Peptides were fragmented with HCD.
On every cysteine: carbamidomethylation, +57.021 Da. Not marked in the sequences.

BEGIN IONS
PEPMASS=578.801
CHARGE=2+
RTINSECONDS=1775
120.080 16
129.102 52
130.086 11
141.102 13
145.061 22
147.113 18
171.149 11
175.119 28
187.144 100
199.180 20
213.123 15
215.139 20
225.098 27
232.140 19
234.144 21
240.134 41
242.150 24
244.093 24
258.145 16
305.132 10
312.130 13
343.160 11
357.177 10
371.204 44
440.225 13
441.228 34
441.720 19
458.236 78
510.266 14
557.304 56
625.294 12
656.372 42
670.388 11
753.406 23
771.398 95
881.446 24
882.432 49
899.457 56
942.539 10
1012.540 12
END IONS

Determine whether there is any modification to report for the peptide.
Yes. The peptide carries the following: carbamylation on the N-terminus.

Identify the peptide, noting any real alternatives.
[Carbamyl]-TLQDVVSHSK (99%)

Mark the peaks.
129.102  y1-H2O
130.086  y1-NH3
145.061  b1
147.113  y1
225.098  int(SH)
234.144  y2
240.134  b2-H2O
242.150  int(LQ)
244.093  int(QD)
258.145  b2
312.130  int(SHS)
343.160  int(QDV)
357.177  int(LQD)
371.204  y3
440.225  y4-H2O
441.228  y8-H2O²⁺
441.720  y8-NH3²⁺
458.236  y4
557.304  y5
656.372  y6
771.398  y7
881.446  y8-H2O
882.432  y8-NH3
899.457  y8
1012.540  y9

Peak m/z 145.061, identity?
The signal at m/z 145.061 corresponds to b1, namely the first residue (T), charge 1+.

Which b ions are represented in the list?
b1 and b2.

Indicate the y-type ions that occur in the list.
y1, y2, y3, y4, y5, y6, y7, y8 and y9.